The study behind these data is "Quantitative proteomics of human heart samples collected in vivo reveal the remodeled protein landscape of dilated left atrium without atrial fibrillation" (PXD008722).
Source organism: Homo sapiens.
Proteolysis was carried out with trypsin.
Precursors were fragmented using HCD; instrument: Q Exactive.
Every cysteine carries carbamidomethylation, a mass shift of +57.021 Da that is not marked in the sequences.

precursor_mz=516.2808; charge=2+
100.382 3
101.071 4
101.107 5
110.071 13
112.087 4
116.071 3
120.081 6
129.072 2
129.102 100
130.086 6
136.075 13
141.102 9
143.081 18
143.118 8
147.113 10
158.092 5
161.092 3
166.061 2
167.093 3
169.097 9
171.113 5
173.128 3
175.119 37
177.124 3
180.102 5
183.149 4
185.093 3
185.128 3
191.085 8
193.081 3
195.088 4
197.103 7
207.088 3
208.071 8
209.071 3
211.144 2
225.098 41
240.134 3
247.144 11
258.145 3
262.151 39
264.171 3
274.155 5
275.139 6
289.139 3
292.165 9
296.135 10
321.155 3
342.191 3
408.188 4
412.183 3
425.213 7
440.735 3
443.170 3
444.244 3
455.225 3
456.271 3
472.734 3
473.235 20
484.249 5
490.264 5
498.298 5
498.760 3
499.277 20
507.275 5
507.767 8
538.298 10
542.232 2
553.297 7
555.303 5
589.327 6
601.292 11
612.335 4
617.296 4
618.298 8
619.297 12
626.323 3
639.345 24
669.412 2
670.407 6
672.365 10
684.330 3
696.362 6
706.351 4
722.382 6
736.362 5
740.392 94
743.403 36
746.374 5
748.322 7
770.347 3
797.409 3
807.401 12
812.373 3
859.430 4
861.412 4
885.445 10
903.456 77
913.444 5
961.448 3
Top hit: KYTTLSYR
Confidence: 0.99
Alternative assignments: n/a
Elemental formula: C47H74N12O14
Precursor error: +2.2 ppm
Matched intensity: 34%
Backbone bonds with an ion: 6 of 7
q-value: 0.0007
Observed mass: 1030.547 Da
Assignments:
101.107,a1
112.087,immonium R-17
136.075,immonium Y
158.092,y1-17
175.119,y1
264.171,a2
274.155,b2-18
275.139,b2-17
292.165,b2
321.155,y2-17
408.188,y3-17
425.213,y3
507.275,p-18^2
507.767,p-17^2
538.298,y4
639.345,y5
722.382,y6-18
740.392,y6
885.445,y7-18
903.456,y7